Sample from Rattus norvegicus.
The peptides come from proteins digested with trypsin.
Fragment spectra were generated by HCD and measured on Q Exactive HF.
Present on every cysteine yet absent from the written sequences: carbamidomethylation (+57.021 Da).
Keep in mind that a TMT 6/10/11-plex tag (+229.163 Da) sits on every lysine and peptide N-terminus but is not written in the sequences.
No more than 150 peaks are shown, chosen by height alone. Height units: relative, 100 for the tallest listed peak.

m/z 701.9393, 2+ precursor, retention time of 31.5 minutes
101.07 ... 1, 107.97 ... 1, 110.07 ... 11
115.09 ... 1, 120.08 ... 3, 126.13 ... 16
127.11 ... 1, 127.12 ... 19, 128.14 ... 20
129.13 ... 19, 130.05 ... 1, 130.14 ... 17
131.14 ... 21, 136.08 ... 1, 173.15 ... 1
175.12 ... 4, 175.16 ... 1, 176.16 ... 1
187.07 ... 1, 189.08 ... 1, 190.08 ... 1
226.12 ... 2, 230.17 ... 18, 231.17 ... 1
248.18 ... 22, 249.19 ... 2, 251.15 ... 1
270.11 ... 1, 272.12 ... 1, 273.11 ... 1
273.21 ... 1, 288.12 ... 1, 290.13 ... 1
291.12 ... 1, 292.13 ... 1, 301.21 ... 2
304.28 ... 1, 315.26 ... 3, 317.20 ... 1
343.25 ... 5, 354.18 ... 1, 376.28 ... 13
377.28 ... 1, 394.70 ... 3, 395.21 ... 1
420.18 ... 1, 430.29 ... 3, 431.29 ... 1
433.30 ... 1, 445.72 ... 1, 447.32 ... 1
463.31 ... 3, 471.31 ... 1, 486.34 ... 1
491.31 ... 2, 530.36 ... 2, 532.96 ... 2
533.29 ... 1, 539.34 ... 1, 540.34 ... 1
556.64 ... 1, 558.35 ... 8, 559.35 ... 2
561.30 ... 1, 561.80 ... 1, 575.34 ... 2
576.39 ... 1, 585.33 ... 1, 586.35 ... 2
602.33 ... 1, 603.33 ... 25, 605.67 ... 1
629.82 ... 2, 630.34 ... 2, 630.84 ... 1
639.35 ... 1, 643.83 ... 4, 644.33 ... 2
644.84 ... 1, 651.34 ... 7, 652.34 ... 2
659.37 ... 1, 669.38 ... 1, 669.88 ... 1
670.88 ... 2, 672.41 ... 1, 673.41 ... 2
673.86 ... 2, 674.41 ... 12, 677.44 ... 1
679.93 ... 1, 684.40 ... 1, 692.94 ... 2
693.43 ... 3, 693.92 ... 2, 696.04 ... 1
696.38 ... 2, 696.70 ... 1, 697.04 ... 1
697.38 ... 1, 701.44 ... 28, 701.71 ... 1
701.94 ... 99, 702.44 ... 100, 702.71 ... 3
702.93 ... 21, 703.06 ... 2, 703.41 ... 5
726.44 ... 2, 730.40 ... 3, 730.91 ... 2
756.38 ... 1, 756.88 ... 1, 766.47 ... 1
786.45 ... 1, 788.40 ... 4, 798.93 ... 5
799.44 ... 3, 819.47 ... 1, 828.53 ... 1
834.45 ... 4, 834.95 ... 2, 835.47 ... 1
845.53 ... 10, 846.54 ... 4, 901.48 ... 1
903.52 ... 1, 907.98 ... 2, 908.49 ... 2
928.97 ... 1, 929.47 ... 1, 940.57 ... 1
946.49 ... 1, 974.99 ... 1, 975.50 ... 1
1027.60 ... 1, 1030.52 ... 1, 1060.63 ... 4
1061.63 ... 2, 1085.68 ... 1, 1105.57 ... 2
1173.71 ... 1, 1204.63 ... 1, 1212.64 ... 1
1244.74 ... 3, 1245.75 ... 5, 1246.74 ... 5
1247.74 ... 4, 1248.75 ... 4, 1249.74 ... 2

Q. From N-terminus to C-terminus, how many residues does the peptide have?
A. Residue count: 9.

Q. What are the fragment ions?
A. 101.07: immonium Q | 126.13: reporter ion | 127.12: reporter ion | 128.14: reporter ion | 129.13: reporter ion | 130.14: reporter ion | 131.14: reporter ion | 230.17: intact tag | 231.17: intact tag isotope | 315.26: a1 | 343.25: b1 | 376.28: y1 | 377.28: y1 isotope | 430.29: b2 | 431.29: b2 isotope | 463.31: y2 | 530.36: a3 | 540.34: b3-H2O | 558.35: b3 | 559.35: b3 isotope | 576.39: y3 | 677.44: y4 | 692.94: p-H2O 2+ | 693.43: p-NH3 2+ | 701.94: p 2+ | 702.44: p 2+ isotope | 726.44: b5 | 845.53: y6 | 846.54: y6 isotope | 940.57: b7 | 1027.60: b8 | 1060.63: y8 | 1061.63: y8 isotope

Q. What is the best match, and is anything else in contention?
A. {"LSQPATLSK": "secure"}

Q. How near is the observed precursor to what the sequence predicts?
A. Error +3.1 ppm vs. calculated m/z 701.9371.

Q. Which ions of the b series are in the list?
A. b1, b2, b3, b5, b7 and b8.